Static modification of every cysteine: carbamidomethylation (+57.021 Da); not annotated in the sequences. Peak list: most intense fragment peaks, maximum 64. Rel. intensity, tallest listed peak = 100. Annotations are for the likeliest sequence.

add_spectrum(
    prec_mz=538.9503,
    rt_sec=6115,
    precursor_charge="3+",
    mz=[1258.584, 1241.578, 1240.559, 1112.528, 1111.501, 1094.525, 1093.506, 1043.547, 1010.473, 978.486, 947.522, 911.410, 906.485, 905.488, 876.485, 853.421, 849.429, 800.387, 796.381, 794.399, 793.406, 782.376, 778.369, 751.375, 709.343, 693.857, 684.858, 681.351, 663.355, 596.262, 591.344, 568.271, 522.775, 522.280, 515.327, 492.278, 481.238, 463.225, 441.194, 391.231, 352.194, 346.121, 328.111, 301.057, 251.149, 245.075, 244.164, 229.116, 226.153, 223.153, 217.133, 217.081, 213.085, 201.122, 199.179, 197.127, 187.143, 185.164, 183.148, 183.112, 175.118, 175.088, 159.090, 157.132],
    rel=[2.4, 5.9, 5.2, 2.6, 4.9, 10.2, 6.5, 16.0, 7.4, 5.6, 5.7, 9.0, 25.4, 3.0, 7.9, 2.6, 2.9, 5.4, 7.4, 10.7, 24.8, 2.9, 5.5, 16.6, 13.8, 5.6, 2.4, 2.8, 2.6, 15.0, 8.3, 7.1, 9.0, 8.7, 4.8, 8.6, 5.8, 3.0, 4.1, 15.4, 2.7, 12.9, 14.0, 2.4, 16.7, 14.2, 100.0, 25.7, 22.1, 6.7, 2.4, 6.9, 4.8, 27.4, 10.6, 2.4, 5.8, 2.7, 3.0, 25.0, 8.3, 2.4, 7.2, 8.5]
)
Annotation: 244.164 = y2 +PK, 391.231 = y3 +F, 492.278 = y4 +T, 591.344 = y5 +V, 793.406 = y7 +SD, 906.485 = y8 +L, 1043.547 = y9 +H, 522.280 = y9++, 693.857 = y12++ +ETL, 751.375 = y13++ +D, 229.116 = b2 +LD, 709.343 = b6, 226.153 = y2-H2O, 684.858 = y12-H2O++, 441.194 = b4-H2O, 201.122 = a2, 681.351 = a6, 217.081 = internal DE-CO, 223.153 = internal LH-CO, 245.075 = internal DE, 251.149 = internal LH, 328.111 = internal DET-H2O, 346.121 = internal DET, 352.194 = internal TLH, 481.238 = internal ETLH
Peptide call: LDETLHLSDVTFPK
Match probability: 99%
Theoretical neutral mass: 1613.8301 Da
Share of listed intensity explained: 63%
Backbone bonds with an ion: 9 of 13
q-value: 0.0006
Neutral mass: 1613.829 Da

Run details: Protein cleavage by trypsin. Analysis was carried out on Q Exactive.